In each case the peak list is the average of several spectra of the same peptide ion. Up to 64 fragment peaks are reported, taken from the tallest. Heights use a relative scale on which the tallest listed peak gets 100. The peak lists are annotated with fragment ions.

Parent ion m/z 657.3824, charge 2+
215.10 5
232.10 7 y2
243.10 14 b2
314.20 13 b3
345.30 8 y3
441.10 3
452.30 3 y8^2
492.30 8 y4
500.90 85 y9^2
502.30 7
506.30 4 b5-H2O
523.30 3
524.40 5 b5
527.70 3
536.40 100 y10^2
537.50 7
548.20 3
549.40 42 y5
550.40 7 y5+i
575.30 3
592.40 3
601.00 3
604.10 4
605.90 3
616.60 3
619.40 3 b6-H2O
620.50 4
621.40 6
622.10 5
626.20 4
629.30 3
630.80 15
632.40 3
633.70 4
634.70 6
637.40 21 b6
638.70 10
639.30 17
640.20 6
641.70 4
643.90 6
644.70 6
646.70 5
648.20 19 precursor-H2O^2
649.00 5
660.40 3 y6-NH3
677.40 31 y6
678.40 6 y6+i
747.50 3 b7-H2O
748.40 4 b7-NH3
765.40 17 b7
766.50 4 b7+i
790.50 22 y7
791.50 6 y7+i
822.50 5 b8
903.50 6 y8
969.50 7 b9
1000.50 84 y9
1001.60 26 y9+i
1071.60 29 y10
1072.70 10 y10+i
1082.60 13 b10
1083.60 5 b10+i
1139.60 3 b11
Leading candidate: LEAPLLQGFLGR (high)
Modifications: none | Theoretical neutral mass: 1312.7503 Da | Share of listed intensity explained: 80% | Bond coverage: 10 of 11

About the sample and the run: Sample from Schizosaccharomyces pombe. Tandem mass spectra were obtained by CID. The fragment scans are low resolution (about ±0.5 m/z).